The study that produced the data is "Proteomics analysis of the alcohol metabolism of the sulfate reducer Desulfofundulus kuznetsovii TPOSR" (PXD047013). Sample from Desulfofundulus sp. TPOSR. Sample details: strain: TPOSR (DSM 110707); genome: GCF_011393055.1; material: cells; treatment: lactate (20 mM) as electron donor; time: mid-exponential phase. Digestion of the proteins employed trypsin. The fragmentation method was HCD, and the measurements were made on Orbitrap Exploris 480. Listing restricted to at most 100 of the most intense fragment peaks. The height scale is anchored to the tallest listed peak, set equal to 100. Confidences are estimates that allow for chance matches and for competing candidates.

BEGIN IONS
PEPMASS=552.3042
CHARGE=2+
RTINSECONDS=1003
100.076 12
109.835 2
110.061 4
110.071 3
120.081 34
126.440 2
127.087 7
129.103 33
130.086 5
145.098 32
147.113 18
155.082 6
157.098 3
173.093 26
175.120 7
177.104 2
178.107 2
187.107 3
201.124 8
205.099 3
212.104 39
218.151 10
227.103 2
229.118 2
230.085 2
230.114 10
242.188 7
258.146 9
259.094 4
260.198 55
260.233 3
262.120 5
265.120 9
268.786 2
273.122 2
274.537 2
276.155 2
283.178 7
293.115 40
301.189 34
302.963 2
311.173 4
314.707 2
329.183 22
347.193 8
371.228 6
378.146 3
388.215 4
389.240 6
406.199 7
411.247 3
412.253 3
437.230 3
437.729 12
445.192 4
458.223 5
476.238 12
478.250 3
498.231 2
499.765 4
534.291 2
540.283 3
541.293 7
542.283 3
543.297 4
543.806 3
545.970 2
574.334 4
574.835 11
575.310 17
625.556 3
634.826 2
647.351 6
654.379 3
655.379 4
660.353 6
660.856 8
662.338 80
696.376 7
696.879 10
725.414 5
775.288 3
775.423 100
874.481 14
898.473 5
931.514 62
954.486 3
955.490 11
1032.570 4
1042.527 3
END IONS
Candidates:
1) ATGVISVEEAK (prob. 99%)
Chemical formula: C47H82N12O18 | Calculated monoisotopic mass: 1102.5870 Da | Matched intensity: 59% | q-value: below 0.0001 | Protein match: 2-oxoglutarate ferredoxin oxidoreductase subunit gamma (SAMN02745219_02102, A0A1M6HU81)
Peak identities: 147.113: y(1) +K | 218.151: y(2) +A | 347.193: y(3) +E | 476.238: y(4) +E | 575.310: y(5) +V | 662.338: y(6) +S | 775.423: y(7) +I | 388.215: y(7) 2+ | 931.514: y(9) +GV | 1032.570: y(10) +T | 173.093: b(2) +AT | 230.114: b(3) +G | 329.183: b(4) +V | 129.103: y(1)-H2O | 130.086: y(1)-NH3 | 201.124: y(2)-NH3 | 458.223: y(4)-H2O | 155.082: b(2)-H2O | 212.104: b(3)-H2O | 311.173: b(4)-H2O | 145.098: a(2) | 301.189: a(4) | 543.297: precursor-H2O 2+ | 157.098: int(GV) | 187.107: int(SV) | 229.118: int(VE) | 258.146: int(TGV) | 259.094: int(EE) | 371.228: int(TGVI) | 445.192: int(SVEE)